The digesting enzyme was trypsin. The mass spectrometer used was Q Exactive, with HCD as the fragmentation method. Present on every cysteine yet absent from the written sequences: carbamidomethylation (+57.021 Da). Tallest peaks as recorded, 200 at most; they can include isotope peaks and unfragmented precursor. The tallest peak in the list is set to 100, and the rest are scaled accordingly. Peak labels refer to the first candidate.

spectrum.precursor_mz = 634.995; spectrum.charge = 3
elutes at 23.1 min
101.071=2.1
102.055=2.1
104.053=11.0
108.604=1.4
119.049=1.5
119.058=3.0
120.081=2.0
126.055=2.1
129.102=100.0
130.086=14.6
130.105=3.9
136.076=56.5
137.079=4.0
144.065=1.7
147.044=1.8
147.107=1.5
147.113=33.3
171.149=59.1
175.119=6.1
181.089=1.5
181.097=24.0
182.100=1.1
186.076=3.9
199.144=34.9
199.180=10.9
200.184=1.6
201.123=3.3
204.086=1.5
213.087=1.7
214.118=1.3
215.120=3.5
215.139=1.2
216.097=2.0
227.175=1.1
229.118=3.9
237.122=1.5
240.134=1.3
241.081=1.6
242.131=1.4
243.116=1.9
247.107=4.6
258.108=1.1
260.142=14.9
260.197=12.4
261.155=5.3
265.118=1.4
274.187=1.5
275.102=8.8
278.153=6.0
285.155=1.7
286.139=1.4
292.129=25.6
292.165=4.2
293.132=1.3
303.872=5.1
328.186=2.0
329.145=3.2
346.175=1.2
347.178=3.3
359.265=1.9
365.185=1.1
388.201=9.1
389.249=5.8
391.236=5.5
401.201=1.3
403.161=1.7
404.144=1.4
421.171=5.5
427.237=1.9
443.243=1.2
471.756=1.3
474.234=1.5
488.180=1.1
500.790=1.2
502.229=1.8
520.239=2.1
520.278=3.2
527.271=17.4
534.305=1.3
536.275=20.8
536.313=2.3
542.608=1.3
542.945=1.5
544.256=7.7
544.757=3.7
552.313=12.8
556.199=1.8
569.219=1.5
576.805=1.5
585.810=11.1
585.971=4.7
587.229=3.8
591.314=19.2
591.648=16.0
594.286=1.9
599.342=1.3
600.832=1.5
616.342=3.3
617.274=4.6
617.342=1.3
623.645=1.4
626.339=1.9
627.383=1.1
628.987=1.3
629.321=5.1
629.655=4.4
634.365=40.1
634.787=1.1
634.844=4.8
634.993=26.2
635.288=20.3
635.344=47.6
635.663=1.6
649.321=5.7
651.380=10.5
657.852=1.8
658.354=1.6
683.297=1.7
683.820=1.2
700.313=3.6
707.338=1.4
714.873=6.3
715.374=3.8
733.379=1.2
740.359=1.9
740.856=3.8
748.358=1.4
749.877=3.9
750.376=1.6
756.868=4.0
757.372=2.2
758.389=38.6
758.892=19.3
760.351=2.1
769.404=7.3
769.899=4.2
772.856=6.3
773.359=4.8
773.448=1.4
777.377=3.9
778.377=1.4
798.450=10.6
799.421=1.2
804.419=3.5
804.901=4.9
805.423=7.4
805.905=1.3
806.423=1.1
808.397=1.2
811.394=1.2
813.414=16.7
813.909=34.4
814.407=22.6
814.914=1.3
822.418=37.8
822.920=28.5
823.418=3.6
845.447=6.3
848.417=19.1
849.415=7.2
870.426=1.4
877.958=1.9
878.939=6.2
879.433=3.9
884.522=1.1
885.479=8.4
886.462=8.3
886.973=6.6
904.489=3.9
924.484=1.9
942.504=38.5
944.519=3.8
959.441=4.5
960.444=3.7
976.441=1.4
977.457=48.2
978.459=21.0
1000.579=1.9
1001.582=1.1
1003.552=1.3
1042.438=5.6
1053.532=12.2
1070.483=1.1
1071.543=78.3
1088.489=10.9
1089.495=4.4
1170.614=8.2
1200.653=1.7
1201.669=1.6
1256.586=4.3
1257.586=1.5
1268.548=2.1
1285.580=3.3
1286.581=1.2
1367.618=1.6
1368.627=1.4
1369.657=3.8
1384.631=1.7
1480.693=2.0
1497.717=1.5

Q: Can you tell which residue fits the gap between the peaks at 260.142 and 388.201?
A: For a gap of 128.059, the match is glutamine (Q), with residue mass 128.059.

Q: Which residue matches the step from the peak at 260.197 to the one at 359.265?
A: The residue matching the gap of 99.068 is valine (V), residue mass 99.068.

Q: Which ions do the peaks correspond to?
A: 147.11 [y1 +K], 260.20 [y2 +L], 359.27 [y3 +V], 773.45 [y6 +REE], 1000.58 [y8 +NL], 500.79 [y8 2+], 536.31 [y9 2+ +A], 1200.65 [y10 +E], 600.83 [y10 2+], 657.85 [y11 2+ +N], 714.87 [y12 2+ +N], 758.39 [y13 2+ +S], 822.42 [y14 2+ +Q], 886.46 [y15 2+ +K], 591.31 [y15 3+], 260.14 [b2 +MK], 388.20 [b3 +Q], 772.86 [b13 2+], 878.94 [b15 2+ +VL], 129.10 [y1-H2O], 130.09 [y1-NH3], 599.34 [y5-H2O], 749.88 [y13-NH3 2+], 813.41 [y14-H2O 2+], 813.91 [y14-NH3 2+], 877.96 [y15-NH3 2+], 242.13 [b2-H2O], 243.12 [b2-NH3], 229.12 [b4-H2O 2+], 286.14 [b5-H2O 2+], 870.43 [b15-NH3 2+], 628.99 [precursor-H2O 3+], 629.32 [precursor-NH3 3+], 634.99 [precursor 3+], 101.07 [Q immonium], 102.06 [E immonium], 104.05 [M immonium], 130.11 [y1-H2O M+1], 591.65 [y15 3+ M+1], 629.66 [precursor-NH3 3+ M+1], 658.35 [y11 2+ M+1], 715.37 [y12 2+ M+1], 750.38 [y13-NH3 2+ M+1], 758.89 [y13 2+ M+1], 773.36 [b13 2+ M+1], 814.41 [y14-NH3 2+ M+1], 814.91 [y14-NH3 2+ M+2], 822.92 [y14 2+ M+1], 823.42 [y14 2+ M+2], 1001.58 [y8 M+1]

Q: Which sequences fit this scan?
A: MKQSNNEANLREEVLK
Chance of being right: 99%
Looks chimeric with: VVEGSFVYKGGK, 2+, precursor 635.35. Ions: 199.14 [b2], 261.16 [y3], 328.19 [b3], 389.25 [y4], 552.31 [y5], 651.38 [y6], 798.45 [y7], 885.48 [y8], 942.50 [y9], 1071.54 [y10], 1170.61 [y11]